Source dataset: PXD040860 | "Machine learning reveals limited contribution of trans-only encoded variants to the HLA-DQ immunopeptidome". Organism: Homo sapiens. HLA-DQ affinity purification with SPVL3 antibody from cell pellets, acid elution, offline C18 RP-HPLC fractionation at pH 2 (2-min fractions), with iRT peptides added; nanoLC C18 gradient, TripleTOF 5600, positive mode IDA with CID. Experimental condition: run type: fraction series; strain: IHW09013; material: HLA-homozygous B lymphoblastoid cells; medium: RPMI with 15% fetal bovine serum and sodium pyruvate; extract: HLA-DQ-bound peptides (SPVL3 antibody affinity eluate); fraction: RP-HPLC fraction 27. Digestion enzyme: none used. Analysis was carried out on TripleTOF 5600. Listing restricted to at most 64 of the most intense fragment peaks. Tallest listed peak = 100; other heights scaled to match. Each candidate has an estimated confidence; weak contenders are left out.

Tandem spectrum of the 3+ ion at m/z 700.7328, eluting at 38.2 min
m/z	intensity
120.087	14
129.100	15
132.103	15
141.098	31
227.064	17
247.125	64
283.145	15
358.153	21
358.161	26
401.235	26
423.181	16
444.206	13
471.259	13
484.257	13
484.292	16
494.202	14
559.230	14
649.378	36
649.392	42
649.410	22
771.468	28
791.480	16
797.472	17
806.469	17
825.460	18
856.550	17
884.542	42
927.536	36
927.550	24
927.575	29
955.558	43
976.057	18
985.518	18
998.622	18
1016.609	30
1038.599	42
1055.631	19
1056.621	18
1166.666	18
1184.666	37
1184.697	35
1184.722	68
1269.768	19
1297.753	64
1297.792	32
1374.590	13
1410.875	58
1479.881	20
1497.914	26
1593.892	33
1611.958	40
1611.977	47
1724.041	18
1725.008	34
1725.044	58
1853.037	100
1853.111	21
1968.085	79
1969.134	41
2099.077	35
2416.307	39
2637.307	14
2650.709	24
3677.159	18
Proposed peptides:
* APPVRHLIATQLLSNLEDI [almost certain]
Modifications: none
Formula: C94H158N26O28
Monoisotopic mass: 2099.1739 Da
Precursor error: +1.3 ppm
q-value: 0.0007
From protein: Adhesion G protein-coupled receptor E5 (ADGRE5, P48960)
Location: 319-337
Organism: Homo sapiens
Precursor neutral mass: 2099.177 Da
Order not fixed by the main ion series: A1-L7
What each peak is: 132.103 y1; 247.125 y2; 771.468 b7; 884.542 b8; 955.558 b9; 1056.621 b10; 1184.697 b11; 1297.792 b12; 649.392 b12 2+; 1410.875 b13; 1497.914 b14; 1611.958 b15; 806.469 b15 2+; 1725.008 b16; 927.536 b17 2+; 1969.134 b18; 358.161 y3-H2O; 471.259 y4-H2O; 1038.599 b10-H2O; 1166.666 b11-H2O; 1479.881 b14-H2O; 1593.892 b15-H2O; 797.472 b15-H2O 2+; 976.057 b18-H2O 2+; 141.098 a2; 856.550 a8; 1269.768 a12; 444.206 internal SNLE